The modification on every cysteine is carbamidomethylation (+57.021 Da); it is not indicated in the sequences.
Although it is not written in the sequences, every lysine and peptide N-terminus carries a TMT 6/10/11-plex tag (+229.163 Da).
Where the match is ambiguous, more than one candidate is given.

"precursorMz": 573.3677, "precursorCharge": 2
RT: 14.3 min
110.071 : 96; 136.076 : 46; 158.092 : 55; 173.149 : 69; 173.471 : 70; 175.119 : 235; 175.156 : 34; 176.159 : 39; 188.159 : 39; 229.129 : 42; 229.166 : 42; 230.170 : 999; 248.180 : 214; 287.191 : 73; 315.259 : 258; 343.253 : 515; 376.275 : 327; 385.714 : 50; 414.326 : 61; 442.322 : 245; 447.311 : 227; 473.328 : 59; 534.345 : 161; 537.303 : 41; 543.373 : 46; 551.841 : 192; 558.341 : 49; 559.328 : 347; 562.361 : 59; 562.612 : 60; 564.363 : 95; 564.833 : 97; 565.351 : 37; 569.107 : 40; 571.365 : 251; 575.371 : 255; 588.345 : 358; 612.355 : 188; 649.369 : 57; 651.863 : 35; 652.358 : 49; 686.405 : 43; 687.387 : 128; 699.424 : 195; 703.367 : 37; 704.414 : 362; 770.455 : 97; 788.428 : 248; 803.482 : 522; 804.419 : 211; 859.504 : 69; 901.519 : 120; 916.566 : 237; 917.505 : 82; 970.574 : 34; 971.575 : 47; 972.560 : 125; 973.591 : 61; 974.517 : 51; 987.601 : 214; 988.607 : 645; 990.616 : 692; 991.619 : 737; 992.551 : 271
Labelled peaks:
mz,ion
230.170,cleaved tag
315.259,a1
343.253,b1
376.275,y1
414.326,a2
442.322,b2
447.311,y2
543.373,a3
558.341,y4-NH3
564.363,prec-H2O^2
571.365,b3
575.371,y4
686.405,y5-H2O
687.387,y5-NH3
699.424,b5
704.414,y5
770.455,b6
803.482,y6
Leading candidate: LVEAGAK (98%)
Molecular formula: C46[13C]8H94N10[15N]2O14; Protein match: 60S acidic ribosomal protein P0 (CTHT_0067070, G0SGP3); Protein positions: 158-164; Organism: Chaetomium thermophilum; Residues whose order the peaks leave open: A4-G5

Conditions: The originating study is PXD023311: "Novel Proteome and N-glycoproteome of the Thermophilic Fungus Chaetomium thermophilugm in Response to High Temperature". The biological material was derived from Thermochaetoides thermophila. Recorded for this sample: strain: CGMCC 3.17990; material: mycelium; medium: CCM medium; time: 3 days growth; temperature: 30, 50 and 55 °C mixed in one TMT set; fraction: 3. Peptides were generated by digestion with trypsin. The peptide ions were fragmented by HCD; the mass spectrometer was Q Exactive Plus.